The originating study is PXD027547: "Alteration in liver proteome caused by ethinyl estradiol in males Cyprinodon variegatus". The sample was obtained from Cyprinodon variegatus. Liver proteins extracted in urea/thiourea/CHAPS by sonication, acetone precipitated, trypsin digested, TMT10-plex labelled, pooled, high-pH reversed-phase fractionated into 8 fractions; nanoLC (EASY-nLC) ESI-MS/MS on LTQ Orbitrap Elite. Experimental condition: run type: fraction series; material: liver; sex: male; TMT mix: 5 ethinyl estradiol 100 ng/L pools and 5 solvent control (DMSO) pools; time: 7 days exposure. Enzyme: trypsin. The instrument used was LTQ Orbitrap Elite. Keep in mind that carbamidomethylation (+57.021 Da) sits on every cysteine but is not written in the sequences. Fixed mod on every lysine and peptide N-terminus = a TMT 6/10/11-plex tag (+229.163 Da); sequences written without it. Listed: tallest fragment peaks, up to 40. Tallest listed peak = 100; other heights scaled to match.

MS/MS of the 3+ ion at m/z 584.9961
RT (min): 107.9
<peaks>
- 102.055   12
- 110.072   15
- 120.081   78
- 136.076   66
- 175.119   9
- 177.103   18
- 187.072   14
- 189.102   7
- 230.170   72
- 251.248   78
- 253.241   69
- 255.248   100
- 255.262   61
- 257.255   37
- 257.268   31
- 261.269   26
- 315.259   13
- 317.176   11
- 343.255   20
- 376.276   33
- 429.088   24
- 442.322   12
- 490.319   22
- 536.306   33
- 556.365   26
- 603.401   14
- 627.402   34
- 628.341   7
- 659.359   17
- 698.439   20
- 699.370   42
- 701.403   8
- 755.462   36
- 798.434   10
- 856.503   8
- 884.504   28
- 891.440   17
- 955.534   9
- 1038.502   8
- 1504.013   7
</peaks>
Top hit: LVNAAGEAVYCK (firm, 99%)
Modified residues: only the fixed ones; Calculated mass: 1751.9646 Da; Precursor mass error: +1.1 ppm; Intensity explained: 41%; Bond coverage: 11 of 11; Protein: Catalase (A0A3Q2EEA2); Taxon: Cyprinodon variegatus; Measured neutral mass: 1751.966 Da
Annotated peaks: 102.055: Imm-E; 136.076: Imm-Y; 230.170: intact tag; 315.259: a(1); 343.255: b(1); 376.276: y(1); 442.322: b(2); 536.306: y(2); 556.365: b(3); 627.402: b(4); 698.439: b(5); 699.370: y(3); 755.462: b(6); 798.434: y(4); 856.503: a(7); 884.504: b(7); 955.534: b(8)